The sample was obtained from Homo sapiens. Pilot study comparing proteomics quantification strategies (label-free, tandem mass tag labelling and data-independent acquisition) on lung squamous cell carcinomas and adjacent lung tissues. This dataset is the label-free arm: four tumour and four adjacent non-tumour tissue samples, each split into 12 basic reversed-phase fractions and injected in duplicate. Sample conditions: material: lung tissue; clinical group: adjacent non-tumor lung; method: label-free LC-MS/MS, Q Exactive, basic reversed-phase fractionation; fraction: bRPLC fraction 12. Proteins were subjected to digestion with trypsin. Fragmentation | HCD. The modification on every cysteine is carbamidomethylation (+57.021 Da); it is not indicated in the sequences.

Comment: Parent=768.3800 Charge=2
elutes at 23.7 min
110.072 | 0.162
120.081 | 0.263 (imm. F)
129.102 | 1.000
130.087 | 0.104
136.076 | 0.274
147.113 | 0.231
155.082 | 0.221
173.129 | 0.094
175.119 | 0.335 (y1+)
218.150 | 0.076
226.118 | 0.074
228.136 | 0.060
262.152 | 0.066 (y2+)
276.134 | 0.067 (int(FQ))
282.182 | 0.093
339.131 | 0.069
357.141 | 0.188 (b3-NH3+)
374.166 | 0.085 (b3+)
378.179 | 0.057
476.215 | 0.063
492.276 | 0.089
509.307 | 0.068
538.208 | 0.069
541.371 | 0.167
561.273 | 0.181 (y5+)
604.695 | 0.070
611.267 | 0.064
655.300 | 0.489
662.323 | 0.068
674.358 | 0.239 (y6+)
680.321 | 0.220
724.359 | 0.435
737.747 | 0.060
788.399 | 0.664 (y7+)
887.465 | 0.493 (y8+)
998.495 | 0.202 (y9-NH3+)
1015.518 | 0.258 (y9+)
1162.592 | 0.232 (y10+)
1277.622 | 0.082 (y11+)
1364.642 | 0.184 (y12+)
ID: [Carbamyl]-KSDFQVNLNNASR, probability 99%
Source protein: Catenin delta-1 (CTNND1, O60716)
Organism: Homo sapiens
Residues the ladder does not order: N9-A11